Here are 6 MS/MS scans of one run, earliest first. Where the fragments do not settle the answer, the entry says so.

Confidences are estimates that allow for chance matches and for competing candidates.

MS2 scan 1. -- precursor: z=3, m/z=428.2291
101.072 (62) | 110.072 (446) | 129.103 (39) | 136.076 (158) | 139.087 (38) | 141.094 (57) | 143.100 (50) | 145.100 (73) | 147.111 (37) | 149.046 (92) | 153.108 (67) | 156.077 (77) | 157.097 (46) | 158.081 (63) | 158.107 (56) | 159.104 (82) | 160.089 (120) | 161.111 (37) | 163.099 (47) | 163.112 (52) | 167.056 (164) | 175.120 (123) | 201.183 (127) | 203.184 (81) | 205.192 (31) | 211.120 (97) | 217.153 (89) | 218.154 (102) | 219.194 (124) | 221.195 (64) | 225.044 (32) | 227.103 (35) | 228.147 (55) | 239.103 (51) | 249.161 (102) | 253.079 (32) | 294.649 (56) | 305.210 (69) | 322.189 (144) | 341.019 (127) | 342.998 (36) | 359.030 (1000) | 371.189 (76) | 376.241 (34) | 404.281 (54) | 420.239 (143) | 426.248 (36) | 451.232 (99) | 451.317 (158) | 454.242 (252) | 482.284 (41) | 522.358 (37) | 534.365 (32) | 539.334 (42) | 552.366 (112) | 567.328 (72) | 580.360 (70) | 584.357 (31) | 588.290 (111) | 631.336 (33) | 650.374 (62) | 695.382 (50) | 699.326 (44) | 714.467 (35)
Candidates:
1. ARPEIQHEFR [near certain, 99%]
PTMs: none; Theoretical neutral mass: 1281.6578 Da; Protein match: Dolichyl-diphosphooligosaccharide--protein glycosyltransferase subunit 2 (C7M84_014726, A0A3R7QH39); Location: 551-560
Fragment ions: 101.072 imm. Q, 110.072 imm. H, 175.120 y1, 211.120 b2-NH3, 228.147 b2, 294.649 y4++, 322.189 y2, 426.248 a4, 451.232 y3, 454.242 b4, 539.334 a5, 567.328 b5, 588.290 y4, 695.382 b6, 699.326 y5-NH3

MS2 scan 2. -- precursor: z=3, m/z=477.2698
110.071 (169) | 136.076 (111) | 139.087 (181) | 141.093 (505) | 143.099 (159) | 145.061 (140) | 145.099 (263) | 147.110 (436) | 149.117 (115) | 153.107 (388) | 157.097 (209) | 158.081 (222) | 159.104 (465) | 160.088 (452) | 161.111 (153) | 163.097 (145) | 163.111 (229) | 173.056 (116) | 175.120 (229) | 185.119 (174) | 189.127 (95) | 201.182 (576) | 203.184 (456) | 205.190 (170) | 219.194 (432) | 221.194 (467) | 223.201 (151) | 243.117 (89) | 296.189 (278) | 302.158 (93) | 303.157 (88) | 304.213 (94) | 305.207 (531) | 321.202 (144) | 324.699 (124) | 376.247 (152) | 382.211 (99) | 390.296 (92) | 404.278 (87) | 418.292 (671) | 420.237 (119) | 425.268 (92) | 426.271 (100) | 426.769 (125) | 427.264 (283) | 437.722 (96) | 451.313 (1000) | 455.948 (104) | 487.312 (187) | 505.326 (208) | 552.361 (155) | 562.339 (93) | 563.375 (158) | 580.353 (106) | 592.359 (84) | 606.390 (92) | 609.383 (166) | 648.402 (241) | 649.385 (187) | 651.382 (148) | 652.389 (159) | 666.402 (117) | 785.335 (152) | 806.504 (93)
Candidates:
1. [+304.2054]-ISSGN[+0.9840]GGTK[+304.2054] [likely, 80%]
2. [+304.2054]-ISSGNGGTK[+304.2054] at M+1 [long shot, 5%]
Deamidation and a 13C precursor both add about 1 Da.
Protein match: Carboxypeptidase A2-like (C7M84_015306, A0A423U9K3); Location: 187-195
Fragment ions (first sequence): 296.189 y3-H2O++, 324.699 y4-H2O++, 382.211 y5-H2O++, 390.296 a1, 418.292 b1, 451.313 y1, 487.312 b2-H2O, 505.326 b2, 552.361 y2, 592.359 b3, 609.383 y3, 648.402 y4-H2O, 649.385 b4, 666.402 y4

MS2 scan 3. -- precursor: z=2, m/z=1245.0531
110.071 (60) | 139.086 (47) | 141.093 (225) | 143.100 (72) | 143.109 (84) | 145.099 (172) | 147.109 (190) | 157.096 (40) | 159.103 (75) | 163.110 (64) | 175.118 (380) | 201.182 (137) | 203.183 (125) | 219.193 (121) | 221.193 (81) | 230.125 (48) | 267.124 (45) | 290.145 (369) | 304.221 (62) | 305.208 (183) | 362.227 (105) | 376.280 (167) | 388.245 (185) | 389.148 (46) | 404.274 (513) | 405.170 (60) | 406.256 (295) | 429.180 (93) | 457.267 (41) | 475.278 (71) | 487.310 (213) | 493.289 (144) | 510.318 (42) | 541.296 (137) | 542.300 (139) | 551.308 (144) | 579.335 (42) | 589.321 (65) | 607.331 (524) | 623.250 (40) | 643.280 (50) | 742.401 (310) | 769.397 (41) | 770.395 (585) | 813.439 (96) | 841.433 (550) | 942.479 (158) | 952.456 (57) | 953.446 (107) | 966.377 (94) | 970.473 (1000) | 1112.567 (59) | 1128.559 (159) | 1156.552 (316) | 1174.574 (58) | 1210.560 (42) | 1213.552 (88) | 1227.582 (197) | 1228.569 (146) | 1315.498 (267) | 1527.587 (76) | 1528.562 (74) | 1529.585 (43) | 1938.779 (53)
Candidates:
1. [+304.2054]-VM[+15.9949]PSINPDGYEYC[+57.0215]HTDDR [near certain, 99%]
PTMs: an iTRAQ 8-plex tag on the N-terminus, oxidation on M2 and carbamidomethylation on C13; Theoretical neutral mass: 2488.0942 Da; Protein match: Carboxypeptidase B (C7M84_024973, A0A3R7SYN4); Location: 23-40
Fragment ions: 110.071 imm. H, 175.118 y1, 290.145 y2, 376.280 a1, 404.274 b1, 405.170 y3, 551.308 b2, 643.280 y5, 966.377 y7, 1315.498 y10, 1527.587 y12, 1938.779 y16

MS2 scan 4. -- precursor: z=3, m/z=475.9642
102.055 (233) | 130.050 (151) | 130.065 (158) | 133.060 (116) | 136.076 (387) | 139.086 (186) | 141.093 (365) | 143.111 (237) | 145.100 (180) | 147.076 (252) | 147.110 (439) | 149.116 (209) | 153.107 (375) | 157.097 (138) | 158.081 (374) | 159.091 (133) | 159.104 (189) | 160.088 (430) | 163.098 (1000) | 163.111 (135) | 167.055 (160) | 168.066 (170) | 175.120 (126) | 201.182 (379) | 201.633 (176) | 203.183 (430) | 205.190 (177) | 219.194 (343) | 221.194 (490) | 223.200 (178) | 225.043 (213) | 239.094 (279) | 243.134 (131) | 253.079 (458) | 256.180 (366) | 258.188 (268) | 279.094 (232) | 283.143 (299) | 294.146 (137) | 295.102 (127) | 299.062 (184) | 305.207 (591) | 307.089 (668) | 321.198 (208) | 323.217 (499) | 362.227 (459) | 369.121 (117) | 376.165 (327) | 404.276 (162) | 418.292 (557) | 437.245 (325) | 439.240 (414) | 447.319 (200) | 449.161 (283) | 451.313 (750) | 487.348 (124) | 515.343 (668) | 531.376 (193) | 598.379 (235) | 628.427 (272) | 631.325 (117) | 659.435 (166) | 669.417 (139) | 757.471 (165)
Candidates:
1. [+304.2054]-PILEAFK[+304.2054] [likely, 70%]
Fragment ions: 102.055 imm. E, 305.207 cleaved tag, 451.313 y1, 487.348 a2, 515.343 b2, 598.379 y2, 628.427 b3, 669.417 y3, 757.471 b4

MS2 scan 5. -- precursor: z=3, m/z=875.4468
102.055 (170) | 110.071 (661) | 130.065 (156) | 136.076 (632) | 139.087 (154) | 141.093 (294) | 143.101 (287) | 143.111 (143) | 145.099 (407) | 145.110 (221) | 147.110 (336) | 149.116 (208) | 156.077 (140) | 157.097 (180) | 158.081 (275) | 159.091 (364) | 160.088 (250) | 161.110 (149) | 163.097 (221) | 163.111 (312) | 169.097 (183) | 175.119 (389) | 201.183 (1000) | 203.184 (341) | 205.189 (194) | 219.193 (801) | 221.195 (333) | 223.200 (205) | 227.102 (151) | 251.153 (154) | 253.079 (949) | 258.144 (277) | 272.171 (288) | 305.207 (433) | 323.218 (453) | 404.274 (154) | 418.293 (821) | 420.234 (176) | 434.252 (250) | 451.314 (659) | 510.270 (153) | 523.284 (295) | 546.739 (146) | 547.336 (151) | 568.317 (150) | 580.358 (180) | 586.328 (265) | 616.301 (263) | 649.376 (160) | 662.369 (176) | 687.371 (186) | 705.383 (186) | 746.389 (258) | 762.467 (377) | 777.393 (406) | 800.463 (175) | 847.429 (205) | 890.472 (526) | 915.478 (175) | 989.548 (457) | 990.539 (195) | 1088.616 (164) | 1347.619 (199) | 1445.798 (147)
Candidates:
1. [+304.2054]-IEDDIVVTANGM[+15.9949]EDLTGGSIPR at M+2 [likely, 75%]
2. [+304.2054]-IEDDIVVTAN[+0.9840]GM[+15.9949]EDLTGGSIPR at M+1 [long shot, 20%]
Deamidation and a 13C precursor both add about 1 Da.
Protein match: Peptidase M24 domain-containing protein (C7M84_016421, A0A423SMZ4); Location: 317-338
Fragment ions (first sequence): 102.055 imm. E, 175.119 y1, 258.144 int. GSI, 272.171 y2, 418.293 b1, 547.336 b2, 568.317 y6-H2O, 586.328 y6, 662.369 b3, 687.371 y7, 777.393 b4, 800.463 y8, 890.472 b5, 915.478 y9, 989.548 b6, 1088.616 b7

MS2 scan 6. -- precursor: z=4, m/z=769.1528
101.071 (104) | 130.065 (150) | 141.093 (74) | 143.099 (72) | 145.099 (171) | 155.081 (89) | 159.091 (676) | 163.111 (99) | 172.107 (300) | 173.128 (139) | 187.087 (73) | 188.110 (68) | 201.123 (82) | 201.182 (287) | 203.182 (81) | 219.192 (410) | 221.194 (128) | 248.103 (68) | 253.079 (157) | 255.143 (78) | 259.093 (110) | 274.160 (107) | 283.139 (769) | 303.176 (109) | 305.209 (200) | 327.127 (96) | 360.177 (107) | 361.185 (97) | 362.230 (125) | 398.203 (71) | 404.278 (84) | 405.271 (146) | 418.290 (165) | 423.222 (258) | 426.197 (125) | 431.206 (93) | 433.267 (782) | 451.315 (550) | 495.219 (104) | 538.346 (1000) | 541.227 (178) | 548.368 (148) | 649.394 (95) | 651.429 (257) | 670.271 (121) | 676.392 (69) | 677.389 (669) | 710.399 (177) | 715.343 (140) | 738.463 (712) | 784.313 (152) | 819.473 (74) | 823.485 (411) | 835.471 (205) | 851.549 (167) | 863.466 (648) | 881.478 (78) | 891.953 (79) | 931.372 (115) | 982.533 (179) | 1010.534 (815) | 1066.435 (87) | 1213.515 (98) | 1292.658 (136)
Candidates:
1. [+304.2054]-GAPFWFPGQPN[+0.9840]GGVDENFLSLSK[+304.2054] [likely, 65%]
2. [+304.2054]-GAPFWFPGQPNGGVDEN[+0.9840]FLSLSK[+304.2054] [long shot, 15%]
3. [+304.2054]-GAPFWFPGQPNGGVDENFLSLSK[+304.2054] at M+1 [long shot, 10%]
Deamidation and a 13C precursor both add about 1 Da.
Protein match: C-type lectin domain-containing protein (C7M84_018752, A0A423SGI0); Location: 806-828
Fragment ions (first sequence): 101.071 imm. Q, 155.081 int. PG, 159.091 imm. W, 173.128 int. LS-CO, 201.123 int. LS, 283.139 int. PGQ, 305.209 cleaved tag, 327.127 int. PN[+0.9840]GG, 362.230 b1, 405.271 a2, 426.197 int. PN[+0.9840]GGV, 431.206 int. PFW, 433.267 b2, 451.315 y1, 495.219 int. PGQPN[+0.9840], 538.346 y2, 649.394 a4, 651.429 y3, 677.389 b4, 738.463 y4, 835.471 a5, 851.549 y5, 863.466 b5, 982.533 a6, 1010.534 b6, 1292.658 b9

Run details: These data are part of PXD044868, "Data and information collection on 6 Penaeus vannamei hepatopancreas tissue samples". In terms of species, the sample is from Penaeus vannamei. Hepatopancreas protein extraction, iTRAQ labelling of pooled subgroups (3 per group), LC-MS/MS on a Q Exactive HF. Recorded for this sample: material: hepatopancreas; treatment: white spot syndrome virus infection; time: 12 h post infection. Digestion was done with trypsin. Which instrument? Q Exactive HF.